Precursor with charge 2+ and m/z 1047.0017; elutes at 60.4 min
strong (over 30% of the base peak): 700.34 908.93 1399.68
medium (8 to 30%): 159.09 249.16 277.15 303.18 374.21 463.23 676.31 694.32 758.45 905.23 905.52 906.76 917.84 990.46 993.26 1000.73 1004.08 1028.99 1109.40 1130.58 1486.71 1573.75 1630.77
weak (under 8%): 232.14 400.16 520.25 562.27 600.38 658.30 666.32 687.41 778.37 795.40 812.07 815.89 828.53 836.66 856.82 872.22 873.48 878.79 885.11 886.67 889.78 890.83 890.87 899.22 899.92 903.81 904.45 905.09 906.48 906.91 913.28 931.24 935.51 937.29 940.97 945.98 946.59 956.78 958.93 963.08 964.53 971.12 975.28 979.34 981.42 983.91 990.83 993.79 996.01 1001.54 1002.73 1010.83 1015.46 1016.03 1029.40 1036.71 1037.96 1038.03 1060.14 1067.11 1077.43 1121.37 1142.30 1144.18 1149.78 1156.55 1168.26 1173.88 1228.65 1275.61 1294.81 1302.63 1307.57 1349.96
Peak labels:
Imm-W: 159.09
y2: 232.14
a2: 249.16
b2: 277.15
y3: 303.18
y4: 374.21
b3: 463.23
b4: 520.25
y6: 600.38
a6: 666.32
b6-H2O: 676.31
y7: 687.41
b6: 694.32
y14^2: 700.34
y8: 758.45
y16-H2O^2: 778.37
y17^2: 815.89
y9: 873.48
y18-H2O^2: 899.92
y18^2: 908.93
y19^2: 990.46
y10: 1001.54
y11: 1130.58
y13: 1302.63
y14: 1399.68
y15: 1486.71
y16: 1573.75
y17: 1630.77
Best candidate: IYWGSSPGDEQDASLLAAGR, probability 99%
Theoretical neutral mass: 2091.9861 Da
Share of listed intensity explained: 50%
Bonds covered: 16 of 19
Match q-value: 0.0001
Residues whose order the peaks leave open: G8-D9, G19-R20

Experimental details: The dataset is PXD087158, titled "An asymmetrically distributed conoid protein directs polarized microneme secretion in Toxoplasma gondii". Organism(s): Toxoplasma gondii ME49. Experimental condition: extract: streptavidin enrichment of biotinylated proteins, in-gel tryptic digest. Digestion: trypsin.